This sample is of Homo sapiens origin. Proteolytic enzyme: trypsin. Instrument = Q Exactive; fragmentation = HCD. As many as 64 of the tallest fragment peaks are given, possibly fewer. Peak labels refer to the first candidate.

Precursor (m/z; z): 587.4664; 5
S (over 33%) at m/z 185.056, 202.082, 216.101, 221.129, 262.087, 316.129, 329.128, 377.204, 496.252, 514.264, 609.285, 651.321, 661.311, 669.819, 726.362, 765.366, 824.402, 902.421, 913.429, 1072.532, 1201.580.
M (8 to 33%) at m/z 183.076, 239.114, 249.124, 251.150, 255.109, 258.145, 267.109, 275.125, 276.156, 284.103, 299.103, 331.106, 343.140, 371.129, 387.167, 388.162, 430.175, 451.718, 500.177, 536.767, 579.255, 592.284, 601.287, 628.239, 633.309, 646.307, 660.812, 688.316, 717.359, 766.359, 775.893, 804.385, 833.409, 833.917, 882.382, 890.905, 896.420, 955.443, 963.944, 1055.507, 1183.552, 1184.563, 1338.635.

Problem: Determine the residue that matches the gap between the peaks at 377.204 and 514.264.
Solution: A residue mass of 137.059, that of histidine (H), matches the observed gap of 137.060.

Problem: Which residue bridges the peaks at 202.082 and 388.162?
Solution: For a gap of 186.080, the match is tryptophan (W), with residue mass 186.079.

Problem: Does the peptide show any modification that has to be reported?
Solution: Yes, the peptide has carbamidomethylation on C11 and formylation on S12.

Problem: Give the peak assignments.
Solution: 185.056: b2-17, 202.082: b2, 239.114: internal HT, 249.124: y4-17(2+), 251.150: internal LH, 258.145: y2-18, 262.087: internal TC(cam), 267.109: internal HE, 275.125: internal HH, 276.156: y2, 316.129: internal WE, 377.204: y3, 387.167: internal WEA, 388.162: b3, 430.175: internal NWE, 451.718: y7(2+), 496.252: y4-18, 500.177: b4-17, 514.264: y4, 536.767: y9(2+), 592.284: y10-18(2+), 601.287: y10(2+), 609.285: y15(3+), 628.239: b6-17, 633.309: y5-18, 651.321: y5, 660.812: y11-18(2+), 661.311: y11-17(2+), 669.819: y11(2+), 717.359: y12-18(2+), 726.362: y12(2+), 765.366: y6, 775.893: y13(2+), 824.402: y14-18(2+), 833.409: y14(2+), 833.917: y14(2+) M+1, 902.421: y7, 913.429: y15(2+), 955.443: y16-17(2+), 963.944: y16(2+), 1055.507: y9-17, 1072.532: y9, 1183.552: y10-18, 1184.563: y10-18 M+1, 1201.580: y10, 1338.635: y11

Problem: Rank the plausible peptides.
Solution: {"SNWEAGNTFTC(cam)S(fo)VLHEGLHNHHTEK": 0.90}

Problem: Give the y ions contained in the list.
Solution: y2, y3, y4, y5, y6, y7, y9, y10, y11, y12, y13, y14, y15 and y16.

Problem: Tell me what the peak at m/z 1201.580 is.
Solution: mz=1201.580; ion=y10; description=the last 10 residues (EGLHNHHTEK), charge 1+

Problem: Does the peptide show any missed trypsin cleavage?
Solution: None.